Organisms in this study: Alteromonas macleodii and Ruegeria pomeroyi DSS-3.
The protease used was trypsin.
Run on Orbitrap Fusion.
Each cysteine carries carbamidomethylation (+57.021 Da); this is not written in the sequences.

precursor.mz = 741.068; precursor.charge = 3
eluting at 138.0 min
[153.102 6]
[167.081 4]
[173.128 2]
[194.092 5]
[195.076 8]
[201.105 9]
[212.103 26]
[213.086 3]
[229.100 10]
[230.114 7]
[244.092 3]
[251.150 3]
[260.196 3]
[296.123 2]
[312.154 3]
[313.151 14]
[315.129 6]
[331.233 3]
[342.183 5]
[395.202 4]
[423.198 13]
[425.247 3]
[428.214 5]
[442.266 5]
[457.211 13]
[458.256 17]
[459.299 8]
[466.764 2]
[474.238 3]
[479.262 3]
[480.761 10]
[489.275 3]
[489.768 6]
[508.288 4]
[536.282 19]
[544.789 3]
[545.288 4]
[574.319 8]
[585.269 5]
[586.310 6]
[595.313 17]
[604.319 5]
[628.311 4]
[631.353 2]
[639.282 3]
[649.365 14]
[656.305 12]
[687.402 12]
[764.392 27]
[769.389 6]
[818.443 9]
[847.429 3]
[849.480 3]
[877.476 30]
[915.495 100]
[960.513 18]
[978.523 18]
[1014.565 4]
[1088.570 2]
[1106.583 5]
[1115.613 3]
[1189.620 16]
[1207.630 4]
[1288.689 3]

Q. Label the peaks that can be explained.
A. y2 +LK 260.196, y3 +A 331.233, y5 +DQ 574.319, y6 +L 687.402, y7 +M 818.443, y8 +P 915.495, y8 2+ 458.256, y9 +V 1014.565, y10 +T 1115.613, b4 423.198, b4 2+ 212.103, b5 +I 536.282, b6 +L 649.365, b7 +D 764.392, b8 +L 877.476, b9 +T 978.523, b9 2+ 489.768, b10 +Q 1106.583, b11 +T 1207.630, b11 2+ 604.319, y4-NH3 442.266, b6-H2O 631.353, b9-H2O 960.513, b9-H2O 2+ 480.761, b10-H2O 1088.570, b10-H2O 2+ 544.789, b11-H2O 1189.620, b11-H2O 2+ 595.313, b12-H2O 1288.689, a4 395.202, a5 508.288, a8 849.480, int PM-CO 201.105, int PM 229.100, int TQ 230.114, int DQ 244.092, int IH 251.150, int DQA 315.129, int PML 342.183, int LDQA 428.214, int PMLD 457.211, int HILD 479.262, int PMLDQ 585.269, int PMLDQA 656.305, b10-H2O 2+ M+1 545.288

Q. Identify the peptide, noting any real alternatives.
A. N(deam)GIHILDLTQTVPMLDQALK
Estimated probability: 0.98